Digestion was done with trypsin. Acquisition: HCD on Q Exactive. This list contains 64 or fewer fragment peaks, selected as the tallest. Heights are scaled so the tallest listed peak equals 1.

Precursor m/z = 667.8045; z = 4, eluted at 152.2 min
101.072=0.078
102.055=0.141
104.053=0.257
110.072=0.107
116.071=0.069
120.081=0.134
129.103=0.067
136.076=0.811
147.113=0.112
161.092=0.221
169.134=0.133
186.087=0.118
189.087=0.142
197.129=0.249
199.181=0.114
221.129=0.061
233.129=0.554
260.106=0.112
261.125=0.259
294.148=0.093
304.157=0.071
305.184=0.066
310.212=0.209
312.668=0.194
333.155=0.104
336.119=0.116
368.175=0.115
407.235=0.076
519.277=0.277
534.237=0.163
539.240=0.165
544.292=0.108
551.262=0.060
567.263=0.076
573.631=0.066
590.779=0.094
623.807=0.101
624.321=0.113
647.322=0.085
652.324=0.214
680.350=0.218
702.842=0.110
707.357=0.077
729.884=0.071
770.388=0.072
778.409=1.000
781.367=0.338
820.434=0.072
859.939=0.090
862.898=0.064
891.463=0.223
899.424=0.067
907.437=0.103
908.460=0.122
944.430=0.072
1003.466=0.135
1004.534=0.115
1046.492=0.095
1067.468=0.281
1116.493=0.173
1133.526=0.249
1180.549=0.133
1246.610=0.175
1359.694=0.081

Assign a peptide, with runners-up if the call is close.
MVHNGIEYGDMQLIC[+57.0215]EAYHLM[+15.9949]K
Reliability: probable
Close rivals: none close

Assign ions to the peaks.
imm Q at 101.072 | imm E at 102.055 | imm M at 104.053 | imm H at 110.072 | y1-H2O at 129.103 | imm Y at 136.076 | y1 at 147.113 | y2 at 294.148 | int(YGD) at 336.119 | b3 at 368.175 | y3 at 407.235 | y8 2+ at 534.237 | b5 at 539.240 | y4 at 544.292 | y9 2+ at 590.779 | y10 2+ at 647.322 | b6 at 652.324 | y11-NH3 2+ at 702.842 | y5 at 707.357 | b7 at 781.367 | y14 2+ at 862.898 | y7 at 907.437 | b8 at 944.430 | y8-CH4SO at 1003.466 | y8 at 1067.468 | y9 at 1180.549
Further peaks fit a co-eluting peptide: TSPYPVILSFENHVDSAK/3 at m/z 668.67, with b2 at 189.087 | y3 at 305.184 | y5 at 519.277 | y8 at 899.424 | y9 at 1046.492 | y10 at 1133.526 | y11 at 1246.610 | y12 at 1359.694